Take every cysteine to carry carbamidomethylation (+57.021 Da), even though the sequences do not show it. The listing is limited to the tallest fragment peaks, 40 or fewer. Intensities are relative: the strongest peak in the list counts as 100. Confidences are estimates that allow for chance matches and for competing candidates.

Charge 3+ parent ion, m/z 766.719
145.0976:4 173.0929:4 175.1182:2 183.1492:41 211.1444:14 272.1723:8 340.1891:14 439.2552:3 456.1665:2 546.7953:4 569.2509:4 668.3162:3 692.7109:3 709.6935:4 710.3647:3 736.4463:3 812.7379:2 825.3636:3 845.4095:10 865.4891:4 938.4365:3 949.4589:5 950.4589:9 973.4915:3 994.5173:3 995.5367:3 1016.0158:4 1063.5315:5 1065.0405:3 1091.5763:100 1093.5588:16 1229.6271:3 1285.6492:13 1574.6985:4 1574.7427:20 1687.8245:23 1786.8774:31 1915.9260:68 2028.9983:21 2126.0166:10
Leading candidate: ATPIEVLCEGHPEELATYLR
Estimated confidence: 99%
Could also be: nothing close
Modified residues: only the fixed ones
Calculated mass: 2297.1362 Da
Backbone bonds with an ion: 12 of 19
Residues whose order the peaks leave open: A1-T2, C8-E9, G10-H11, L15-L19
Matched peaks:
145.0976 4 a2
173.0929 4 b2
175.1182 2 y1
183.1492 41 int. PI-CO
211.1444 14 int. PI
272.1723 8 unassigned
340.1891 14 int. PIE
439.2552 3 int. PIEV
456.1665 2 unassigned
546.7953 4 unassigned
569.2509 4 unassigned
668.3162 3 unassigned
692.7109 3 unassigned
709.6935 4 unassigned
710.3647 3 unassigned
736.4463 3 y6
812.7379 2 unassigned
825.3636 3 unassigned
845.4095 10 unassigned
865.4891 4 y7
938.4365 3 unassigned
949.4589 5 y16-H2O++
950.4589 9 unassigned
973.4915 3 unassigned
994.5173 3 y8
995.5367 3 unassigned
1016.0158 4 unassigned
1063.5315 5 y18++
1065.0405 3 unassigned
1091.5763 100 y9
1093.5588 16 unassigned
1229.6271 3 unassigned
1285.6492 13 y11
1574.6985 4 unassigned
1574.7427 20 y13
1687.8245 23 y14
1786.8774 31 y15
1915.9260 68 y16
2028.9983 21 y17
2126.0166 10 y18

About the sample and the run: Species listed for the study: Spodoptera frugiperda and Trichoplusia ni. The sample: strain: High Five; material: cells; extract: tryptic peptides, high pH reversed-phase prefractionated; method: MaxQuant Andromeda peak list, HCD FTMS. Enzyme used for proteolysis: trypsin. The peak lists were processed by MaxQuant, which moves fragments of known charge to their 1+ m/z.